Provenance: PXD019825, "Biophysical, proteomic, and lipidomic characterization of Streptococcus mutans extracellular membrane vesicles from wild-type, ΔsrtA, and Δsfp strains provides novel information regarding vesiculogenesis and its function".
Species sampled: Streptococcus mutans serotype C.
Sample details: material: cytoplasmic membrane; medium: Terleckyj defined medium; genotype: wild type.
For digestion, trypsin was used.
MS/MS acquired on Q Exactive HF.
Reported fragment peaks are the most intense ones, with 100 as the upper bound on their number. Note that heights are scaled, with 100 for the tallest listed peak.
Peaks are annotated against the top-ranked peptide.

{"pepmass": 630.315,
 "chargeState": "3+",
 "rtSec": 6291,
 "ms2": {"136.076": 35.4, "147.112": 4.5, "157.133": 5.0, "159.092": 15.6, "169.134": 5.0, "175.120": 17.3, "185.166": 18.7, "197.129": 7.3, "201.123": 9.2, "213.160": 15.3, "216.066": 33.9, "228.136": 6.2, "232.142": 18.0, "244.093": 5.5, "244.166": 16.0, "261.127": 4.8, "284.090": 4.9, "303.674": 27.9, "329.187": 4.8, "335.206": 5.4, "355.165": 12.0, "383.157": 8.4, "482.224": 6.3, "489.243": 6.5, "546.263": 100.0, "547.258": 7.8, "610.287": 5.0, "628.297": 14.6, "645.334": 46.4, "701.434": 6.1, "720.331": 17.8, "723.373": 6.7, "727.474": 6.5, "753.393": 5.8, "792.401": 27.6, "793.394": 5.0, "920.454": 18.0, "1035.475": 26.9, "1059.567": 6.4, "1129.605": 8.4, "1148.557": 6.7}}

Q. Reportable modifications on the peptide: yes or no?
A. No.

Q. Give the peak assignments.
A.
ion	m/z
y1	175.120
internal-VQ	228.136
y2	232.142
internal-DGA	244.093
b3-H2O	284.090
b4-H2O	383.157
b5-H2O	482.224
y4	489.243
y5	546.263
b6-H2O	610.287
b6	628.297
y6	645.334
b7-H2O	723.373
y7	792.401
y9	920.454
y10	1035.475
y11	1148.557

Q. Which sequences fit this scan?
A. EGDVVQIIDGAFVGQEGR - 99%

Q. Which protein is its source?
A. Transcription termination/antitermination protein NusG (nusG, A0AAX1K2L3), residues 129 to 146.

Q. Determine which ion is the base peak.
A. The signal at m/z 546.263 is annotated y5: the last 5 residues (GQEGR), charge 1+.

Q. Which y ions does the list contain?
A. y1, y2, y4, y5, y6, y7, y9, y10 and y11.

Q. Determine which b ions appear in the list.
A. b6.